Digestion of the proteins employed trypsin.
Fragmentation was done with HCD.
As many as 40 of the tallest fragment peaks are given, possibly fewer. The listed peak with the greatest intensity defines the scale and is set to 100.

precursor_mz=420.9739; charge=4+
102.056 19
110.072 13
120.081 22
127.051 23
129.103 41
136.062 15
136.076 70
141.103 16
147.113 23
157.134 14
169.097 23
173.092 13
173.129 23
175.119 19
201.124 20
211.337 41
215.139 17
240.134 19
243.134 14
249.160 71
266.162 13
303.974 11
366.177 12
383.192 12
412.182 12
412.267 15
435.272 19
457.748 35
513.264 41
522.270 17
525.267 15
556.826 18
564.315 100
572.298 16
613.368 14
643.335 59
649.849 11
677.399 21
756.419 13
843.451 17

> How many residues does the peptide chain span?
It has 16 residues.

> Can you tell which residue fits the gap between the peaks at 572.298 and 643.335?
The distance between the peaks is 71.037, which fits the residue mass of alanine (A), 71.037.

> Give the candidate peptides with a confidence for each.
GDLPAALEASIAC[Carbamidomethyl]HKK - high

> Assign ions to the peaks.
147.113	y1 +K
412.267	y3 +HK
572.298	y4 +C[Carbamidomethyl]
643.335	y5 +A
756.419	y6 +I
843.451	y7 +S
457.748	y8^2+ +A
522.270	y9^2+ +E
649.849	y12^2+ +AAL
383.192	b4
525.267	b6 +AA
129.103	y1-H2O
513.264	y9-H2O^2+
240.134	internal-PAA
102.056	E immonium
110.072	H immonium